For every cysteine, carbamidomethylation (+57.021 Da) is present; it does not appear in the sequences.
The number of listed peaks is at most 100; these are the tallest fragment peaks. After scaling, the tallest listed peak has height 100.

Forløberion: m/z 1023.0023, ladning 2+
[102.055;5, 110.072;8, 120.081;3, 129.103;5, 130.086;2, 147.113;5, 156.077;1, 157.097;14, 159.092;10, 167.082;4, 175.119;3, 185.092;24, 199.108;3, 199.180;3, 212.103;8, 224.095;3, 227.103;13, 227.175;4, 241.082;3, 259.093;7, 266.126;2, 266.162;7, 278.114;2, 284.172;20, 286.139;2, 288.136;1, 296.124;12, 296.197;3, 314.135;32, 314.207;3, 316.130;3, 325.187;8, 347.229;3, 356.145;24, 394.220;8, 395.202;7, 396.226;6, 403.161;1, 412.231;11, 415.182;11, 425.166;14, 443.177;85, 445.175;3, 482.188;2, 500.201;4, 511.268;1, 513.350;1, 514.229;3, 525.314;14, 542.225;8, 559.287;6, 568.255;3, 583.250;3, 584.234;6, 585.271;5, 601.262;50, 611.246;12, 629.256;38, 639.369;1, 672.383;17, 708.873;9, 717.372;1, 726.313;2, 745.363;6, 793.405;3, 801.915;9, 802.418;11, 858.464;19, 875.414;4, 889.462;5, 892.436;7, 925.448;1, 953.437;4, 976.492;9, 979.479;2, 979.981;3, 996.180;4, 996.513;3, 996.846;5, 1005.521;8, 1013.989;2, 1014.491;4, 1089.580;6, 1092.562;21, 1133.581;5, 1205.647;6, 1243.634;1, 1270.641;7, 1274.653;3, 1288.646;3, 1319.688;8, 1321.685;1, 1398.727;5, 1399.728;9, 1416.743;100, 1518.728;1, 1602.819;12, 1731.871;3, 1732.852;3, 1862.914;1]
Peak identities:
102.055  E immonium
110.072  H immonium
120.081  F immonium
129.103  y1-H2O
130.086  y1-NH3
147.113  y1
157.097  a2
159.092  W immonium
167.082  b2-H2O
185.092  b2
199.108  internal PE-CO
212.103  internal PN
227.103  internal PE
241.082  internal EE-H2O
259.093  internal EE
266.126  internal QH
266.162  y2-H2O
284.172  y2
286.139  a3
288.136  internal EW-CO
296.124  b3-H2O
314.135  b3
316.130  internal EW
325.187  internal PNL
356.145  internal PEE
394.220  y3-H2O
395.202  y3-NH3
396.226  internal PNLA
412.231  y3
415.182  a4
425.166  b4-H2O
443.177  b4
445.175  internal EEW
511.268  internal WPNL
525.314  y4
542.225  internal PEEW
559.287  internal PNLAY
568.255  internal AYWF
601.262  a5
611.246  b5-H2O
629.256  b5
672.383  y5
708.873  y11^2
726.313  b6
745.363  internal PNLAYW
793.405  y12-NH3^2
801.915  y12^2
802.418  y12^2 iso1
858.464  y6
925.448  a8
953.437  b8
979.479  y15^2
979.981  y15^2 iso1
1013.989  precursor-H2O^2
1014.491  precursor-NH3^2
1092.562  y8
1205.647  y9
1319.688  y10
1399.728  y11-NH3
1416.743  y11
1602.819  y12
1731.871  y13
Best candidate: SPEEWPNLAYWFIQHK, very strong, 99%
Modifications: none; Monoisotopic mass: 2043.9843 Da; Residues whose order the peaks leave open: A9-Y10

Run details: Sampled organism(s): Homo sapiens. Experimental condition: material: bladder tissue; method: LC-MS/MS, Q Exactive HF. Enzyme: trypsin. Precursor fragmentation: HCD.